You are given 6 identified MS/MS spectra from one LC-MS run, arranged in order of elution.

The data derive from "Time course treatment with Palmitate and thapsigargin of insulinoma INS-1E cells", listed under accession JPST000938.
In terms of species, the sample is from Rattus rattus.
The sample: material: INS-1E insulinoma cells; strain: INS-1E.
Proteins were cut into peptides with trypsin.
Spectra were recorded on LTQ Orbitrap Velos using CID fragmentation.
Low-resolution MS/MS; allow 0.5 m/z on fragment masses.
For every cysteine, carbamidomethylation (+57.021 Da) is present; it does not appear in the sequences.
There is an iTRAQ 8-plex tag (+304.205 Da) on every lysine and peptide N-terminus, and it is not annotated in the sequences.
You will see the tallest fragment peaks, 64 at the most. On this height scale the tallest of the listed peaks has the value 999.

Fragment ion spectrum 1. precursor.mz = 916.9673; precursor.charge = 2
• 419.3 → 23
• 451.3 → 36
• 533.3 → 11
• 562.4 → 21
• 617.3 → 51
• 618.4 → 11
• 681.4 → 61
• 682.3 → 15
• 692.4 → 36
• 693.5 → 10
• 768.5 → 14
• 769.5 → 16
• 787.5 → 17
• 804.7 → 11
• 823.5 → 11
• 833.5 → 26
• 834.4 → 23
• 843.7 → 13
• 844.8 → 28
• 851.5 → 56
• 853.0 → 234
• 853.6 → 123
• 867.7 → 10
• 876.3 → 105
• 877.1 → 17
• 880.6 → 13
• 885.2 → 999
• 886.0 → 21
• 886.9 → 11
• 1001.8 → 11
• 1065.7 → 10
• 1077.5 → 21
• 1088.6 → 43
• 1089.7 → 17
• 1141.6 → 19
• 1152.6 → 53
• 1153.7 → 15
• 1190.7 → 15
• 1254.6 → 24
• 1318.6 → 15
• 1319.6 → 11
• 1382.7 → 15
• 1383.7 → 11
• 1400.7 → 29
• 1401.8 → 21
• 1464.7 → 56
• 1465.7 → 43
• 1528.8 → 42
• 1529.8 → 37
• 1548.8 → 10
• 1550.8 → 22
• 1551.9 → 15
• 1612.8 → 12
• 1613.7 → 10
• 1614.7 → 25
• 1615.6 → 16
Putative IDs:
* NM(ox)DSM(ox)PELQK (0.90)
Intensity explained: 11%
Bonds covered: 5 of 9
From protein: Regulator of nonsense transcripts 1 (Upf1, A0A0U1RS25)
Precursor neutral mass: 1831.920 Da
Peak identities: 681.4 -> b3, 1152.6 -> y7, 692.4 -> y3, 451.3 -> y1, 1254.6 -> b8, 419.3 -> b1, 562.4 -> y2-NH3, 1153.7 -> y7 isotope, 682.3 -> b3 isotope, 693.5 -> y3 isotope

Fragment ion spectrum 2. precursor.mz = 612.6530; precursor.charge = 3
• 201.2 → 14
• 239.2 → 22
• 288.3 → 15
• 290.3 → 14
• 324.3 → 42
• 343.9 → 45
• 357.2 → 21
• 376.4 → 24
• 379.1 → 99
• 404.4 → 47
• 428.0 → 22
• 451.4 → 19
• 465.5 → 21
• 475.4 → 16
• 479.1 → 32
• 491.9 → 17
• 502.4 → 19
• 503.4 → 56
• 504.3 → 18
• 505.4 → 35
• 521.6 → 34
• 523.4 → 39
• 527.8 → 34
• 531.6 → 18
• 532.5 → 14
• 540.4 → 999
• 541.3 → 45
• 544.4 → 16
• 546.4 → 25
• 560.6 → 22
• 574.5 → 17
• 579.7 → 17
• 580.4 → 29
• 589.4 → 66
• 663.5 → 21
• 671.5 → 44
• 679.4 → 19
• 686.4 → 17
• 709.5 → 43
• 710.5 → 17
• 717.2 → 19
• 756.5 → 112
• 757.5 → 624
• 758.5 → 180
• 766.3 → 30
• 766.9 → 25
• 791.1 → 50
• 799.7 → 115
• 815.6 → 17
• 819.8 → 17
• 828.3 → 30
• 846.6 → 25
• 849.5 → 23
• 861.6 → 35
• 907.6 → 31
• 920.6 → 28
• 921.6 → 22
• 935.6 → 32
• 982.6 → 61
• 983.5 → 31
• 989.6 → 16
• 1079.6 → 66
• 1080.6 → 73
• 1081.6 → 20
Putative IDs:
* GLGGPAPPEPDSGPQR (0.99)
Intensity explained: 60%
Bonds covered: 3 of 15
From protein: Metal transporter CNNM2 (Cnnm2, Q5U2P1)
Precursor neutral mass: 1834.937 Da
Peak identities: 540.4 -> y10++, 757.5 -> b6, 758.5 -> b6 isotope, 756.5 -> y7, 379.1 -> y7++ or b6++, 1080.6 -> b9, 1079.6 -> y10, 982.6 -> y9, 983.5 -> y9 isotope, 580.4 -> b10-H2O++, 1081.6 -> b9 isotope

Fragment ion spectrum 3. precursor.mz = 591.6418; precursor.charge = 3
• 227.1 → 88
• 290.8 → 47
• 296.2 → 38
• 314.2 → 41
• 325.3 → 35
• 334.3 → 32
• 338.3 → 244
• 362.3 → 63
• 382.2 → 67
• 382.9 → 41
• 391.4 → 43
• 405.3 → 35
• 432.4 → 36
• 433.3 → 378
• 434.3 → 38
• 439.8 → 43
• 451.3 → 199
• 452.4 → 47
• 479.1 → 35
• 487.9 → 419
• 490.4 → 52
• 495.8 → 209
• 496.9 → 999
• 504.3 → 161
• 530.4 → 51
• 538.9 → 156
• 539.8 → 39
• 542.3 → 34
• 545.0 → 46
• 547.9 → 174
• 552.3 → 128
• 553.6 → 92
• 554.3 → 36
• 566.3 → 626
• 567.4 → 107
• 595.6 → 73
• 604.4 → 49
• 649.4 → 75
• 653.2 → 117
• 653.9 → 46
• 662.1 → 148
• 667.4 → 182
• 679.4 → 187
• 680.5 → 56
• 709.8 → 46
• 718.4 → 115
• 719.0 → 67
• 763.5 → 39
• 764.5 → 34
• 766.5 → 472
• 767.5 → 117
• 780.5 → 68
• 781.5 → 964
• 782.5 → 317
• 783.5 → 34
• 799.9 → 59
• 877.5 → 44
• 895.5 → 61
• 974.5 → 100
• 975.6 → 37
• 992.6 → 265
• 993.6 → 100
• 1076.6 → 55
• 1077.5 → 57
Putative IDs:
* GAFSNPESLDLYR (0.99)
Intensity explained: 82%
Bonds covered: 10 of 12
From protein: Acetoacetyl-CoA synthetase (Aacs, Q9JMI1)
Precursor neutral mass: 1771.904 Da
Peak identities: 496.9 -> y8++, 781.5 -> b5, 566.3 -> y4, 766.5 -> y6, 487.9 -> y8-H2O++, 433.3 -> b2, 782.5 -> b5 isotope, 992.6 -> y8, 338.3 -> y2, 451.3 -> y3, 679.4 -> y5, 667.4 -> b4, 547.9 -> b8++, 504.3 -> b7++, 538.9 -> b8-H2O++, 662.1 -> b10++ or y11-H2O++, 552.3 -> a3, 767.5 -> y6 isotope, 718.4 -> b11++, 567.4 -> y4 isotope, 974.5 -> y8-H2O, 993.6 -> y8 isotope, 553.6 -> y9++, 649.4 -> b4-H2O, 362.3 -> b1, 895.5 -> y7, 1077.5 -> b8-NH3, 680.5 -> y5 isotope, 1076.6 -> b8-H2O, 604.4 -> b9++, 452.4 -> y3 isotope, 877.5 -> y7-H2O, 763.5 -> b5-H2O, 405.3 -> a2

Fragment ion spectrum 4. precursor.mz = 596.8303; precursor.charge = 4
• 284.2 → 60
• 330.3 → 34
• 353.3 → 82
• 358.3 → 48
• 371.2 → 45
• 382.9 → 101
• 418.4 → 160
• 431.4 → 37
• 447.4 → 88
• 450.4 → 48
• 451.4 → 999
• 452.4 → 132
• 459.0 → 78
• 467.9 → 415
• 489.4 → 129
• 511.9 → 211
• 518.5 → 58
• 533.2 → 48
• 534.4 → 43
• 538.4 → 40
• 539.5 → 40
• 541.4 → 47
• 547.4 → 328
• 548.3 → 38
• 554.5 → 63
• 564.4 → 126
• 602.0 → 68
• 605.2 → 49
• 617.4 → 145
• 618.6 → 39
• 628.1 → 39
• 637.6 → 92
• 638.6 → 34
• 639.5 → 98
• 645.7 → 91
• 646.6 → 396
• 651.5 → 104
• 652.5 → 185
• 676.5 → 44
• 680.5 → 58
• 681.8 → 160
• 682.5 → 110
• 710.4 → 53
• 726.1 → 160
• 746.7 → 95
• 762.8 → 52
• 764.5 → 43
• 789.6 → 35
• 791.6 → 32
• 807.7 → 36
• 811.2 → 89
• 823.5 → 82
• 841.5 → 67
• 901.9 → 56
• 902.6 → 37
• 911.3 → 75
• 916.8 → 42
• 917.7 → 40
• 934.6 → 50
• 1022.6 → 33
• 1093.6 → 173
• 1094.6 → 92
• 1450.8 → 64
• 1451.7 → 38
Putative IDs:
* LAQM(ox)EEAPLFPGESIK (0.99)
Intensity explained: 71%
Bonds covered: 12 of 15
Precursor neutral mass: 2383.292 Da
Peak identities: 451.4 -> y1, 467.9 -> y6++, 646.6 -> y9++, 547.4 -> y2-NH3 or b7++, 511.9 -> b6++, 652.5 -> b9++, 1093.6 -> b7, 681.8 -> y10++, 726.1 -> b10++, 418.4 -> b1, 617.4 -> b3, 452.4 -> y1 isotope, 489.4 -> b2, 564.4 -> y2, 651.5 -> y3, 382.9 -> b4++, 746.7 -> y11++, 637.6 -> y9-H2O++, 1094.6 -> b7 isotope, 811.2 -> y12++, 447.4 -> b5++, 1450.8 -> b10, 934.6 -> y6, 541.4 -> y7++, 764.5 -> b4, 618.6 -> b3 isotope, 1451.7 -> b10 isotope, 1022.6 -> b6

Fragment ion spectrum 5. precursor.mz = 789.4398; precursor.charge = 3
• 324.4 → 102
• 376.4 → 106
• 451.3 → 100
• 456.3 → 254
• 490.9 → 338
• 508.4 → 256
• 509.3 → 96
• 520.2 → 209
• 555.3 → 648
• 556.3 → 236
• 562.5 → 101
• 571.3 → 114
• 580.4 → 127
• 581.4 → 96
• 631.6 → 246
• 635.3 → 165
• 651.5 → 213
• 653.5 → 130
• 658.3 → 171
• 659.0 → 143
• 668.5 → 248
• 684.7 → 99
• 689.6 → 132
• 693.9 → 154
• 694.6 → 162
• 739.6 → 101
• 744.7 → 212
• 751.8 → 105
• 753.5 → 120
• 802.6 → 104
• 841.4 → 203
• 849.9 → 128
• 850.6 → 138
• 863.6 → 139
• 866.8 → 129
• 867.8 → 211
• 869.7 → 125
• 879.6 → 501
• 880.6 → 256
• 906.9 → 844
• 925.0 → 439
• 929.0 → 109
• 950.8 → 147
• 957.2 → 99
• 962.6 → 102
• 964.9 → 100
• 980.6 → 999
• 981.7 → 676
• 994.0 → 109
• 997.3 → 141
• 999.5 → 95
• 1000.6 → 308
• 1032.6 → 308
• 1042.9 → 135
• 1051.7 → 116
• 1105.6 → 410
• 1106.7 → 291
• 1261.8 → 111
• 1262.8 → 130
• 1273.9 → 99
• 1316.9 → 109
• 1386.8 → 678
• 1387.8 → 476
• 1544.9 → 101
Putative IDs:
* YLLGQPEPLAPGSALPAPDR (0.99)
Intensity explained: 54%
Bonds covered: 7 of 19
From protein: E3 ubiquitin-protein ligase RNF123 (Rnf123, D3ZXK7)
Precursor neutral mass: 2365.298 Da
Peak identities: 980.6 -> y10, 906.9 -> b15++, 1386.8 -> b10, 981.7 -> y10 isotope, 555.3 -> y5, 879.6 -> b5, 1387.8 -> b10 isotope, 1105.6 -> b7, 490.9 -> y10++, 1106.7 -> b7 isotope, 880.6 -> b5 isotope, 668.5 -> y6, 631.6 -> y13++, 556.3 -> y5 isotope, 744.7 -> y15++, 694.6 -> b3, 693.9 -> b10++, 849.9 -> b14++, 1051.7 -> y11, 1261.8 -> y13

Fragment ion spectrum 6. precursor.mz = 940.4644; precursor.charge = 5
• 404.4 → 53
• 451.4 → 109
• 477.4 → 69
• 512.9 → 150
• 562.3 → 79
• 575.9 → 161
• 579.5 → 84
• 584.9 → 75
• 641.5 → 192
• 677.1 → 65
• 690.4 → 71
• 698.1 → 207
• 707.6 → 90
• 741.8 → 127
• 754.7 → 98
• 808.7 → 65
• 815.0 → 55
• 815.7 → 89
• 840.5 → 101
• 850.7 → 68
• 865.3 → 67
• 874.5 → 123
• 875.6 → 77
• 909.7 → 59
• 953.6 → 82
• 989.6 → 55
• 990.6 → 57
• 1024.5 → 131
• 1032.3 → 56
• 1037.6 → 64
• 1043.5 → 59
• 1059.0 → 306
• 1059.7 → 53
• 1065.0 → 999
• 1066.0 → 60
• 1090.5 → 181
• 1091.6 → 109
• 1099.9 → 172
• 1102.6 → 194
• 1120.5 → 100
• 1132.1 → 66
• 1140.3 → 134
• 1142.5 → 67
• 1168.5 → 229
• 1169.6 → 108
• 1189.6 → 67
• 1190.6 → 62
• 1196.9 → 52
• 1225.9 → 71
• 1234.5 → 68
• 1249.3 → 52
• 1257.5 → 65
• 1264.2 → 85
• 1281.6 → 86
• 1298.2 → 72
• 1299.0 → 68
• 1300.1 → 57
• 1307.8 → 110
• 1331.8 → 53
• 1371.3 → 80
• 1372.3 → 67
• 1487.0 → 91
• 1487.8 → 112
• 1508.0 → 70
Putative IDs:
* VM(ox)ECLASGILLPGGPGLHDPCERDPTDALSYM(ox)TTQQK (0.90)
Intensity explained: 41%
Bonds covered: 13 of 36
From protein: Spermatid perinuclear RNA-binding protein (Strbp, Q9JKU6)
Precursor neutral mass: 4697.286 Da
Peak identities: 1059.0 -> y26-H2O+++ or y26-NH3+++, 1168.5 -> b8, 698.1 -> b10++, 1102.6 -> y16++ or y27+++, 641.5 -> b9++, 512.9 -> b6++, 1140.3 -> y28+++, 1024.5 -> b6, 1487.8 -> b25-H2O++, 451.4 -> y1, 1169.6 -> b8 isotope, 840.5 -> b4, 754.7 -> b11++, 707.6 -> y3, 1281.6 -> b9, 1264.2 -> b32+++, 579.5 -> y2, 953.6 -> b5, 562.3 -> y2-NH3, 690.4 -> y3-NH3, 1508.0 -> b11, 808.7 -> y4, 909.7 -> y5, 404.4 -> b1